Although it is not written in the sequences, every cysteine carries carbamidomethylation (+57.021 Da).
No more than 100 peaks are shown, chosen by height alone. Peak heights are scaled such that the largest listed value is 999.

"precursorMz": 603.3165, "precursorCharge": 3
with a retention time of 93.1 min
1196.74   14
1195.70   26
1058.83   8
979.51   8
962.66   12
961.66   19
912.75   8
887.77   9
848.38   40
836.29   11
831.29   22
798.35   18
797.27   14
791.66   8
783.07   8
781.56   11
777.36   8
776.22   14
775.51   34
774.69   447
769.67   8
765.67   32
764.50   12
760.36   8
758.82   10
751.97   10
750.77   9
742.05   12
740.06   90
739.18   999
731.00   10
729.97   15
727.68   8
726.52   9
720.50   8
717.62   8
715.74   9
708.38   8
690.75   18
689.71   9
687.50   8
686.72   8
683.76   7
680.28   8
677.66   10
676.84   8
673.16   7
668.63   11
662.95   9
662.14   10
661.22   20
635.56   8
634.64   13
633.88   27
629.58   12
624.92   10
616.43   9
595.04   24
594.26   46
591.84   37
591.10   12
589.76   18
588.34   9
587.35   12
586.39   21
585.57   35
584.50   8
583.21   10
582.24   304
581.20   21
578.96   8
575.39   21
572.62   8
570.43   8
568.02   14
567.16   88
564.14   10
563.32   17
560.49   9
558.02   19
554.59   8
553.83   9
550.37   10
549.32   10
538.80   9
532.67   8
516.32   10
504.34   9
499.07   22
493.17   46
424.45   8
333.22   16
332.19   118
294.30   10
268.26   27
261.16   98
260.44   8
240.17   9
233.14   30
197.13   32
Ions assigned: 233.14: a2, 261.16: b2, 332.19: b3, 493.17: y13^3, 633.88: y11^2, 739.18: y13^2, 765.67: y14-18^2, 774.69: y14^2, 848.38: y7, 1195.70: y10, 1196.74: y10 isotope
Best match: M[Oxidation]LAPIAPHIGEELWSK
Conf.: 0.99
Modified residues: oxidation on M1
Molecular formula: C83H130N20O23S
Explained intensity: 54%
Bond coverage: 5 of 15
Measured neutral mass: 1806.928 Da

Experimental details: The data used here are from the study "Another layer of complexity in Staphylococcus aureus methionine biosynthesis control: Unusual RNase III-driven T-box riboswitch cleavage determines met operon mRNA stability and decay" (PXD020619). Organism of origin: Staphylococcus aureus subsp. aureus str. Newman. Recorded for this sample: strain: Newman; material: cells; medium: chemically defined medium without methionine; treatment: methionine addition after methionine deprivation; dose: 10 mM methionine; time: 60 min after methionine addition; method: Orbitrap Elite, label-free. The protein sample was treated with trypsin for digestion. Fragmentation = CID. Fragment masses are of low resolution, good to about 0.5 m/z.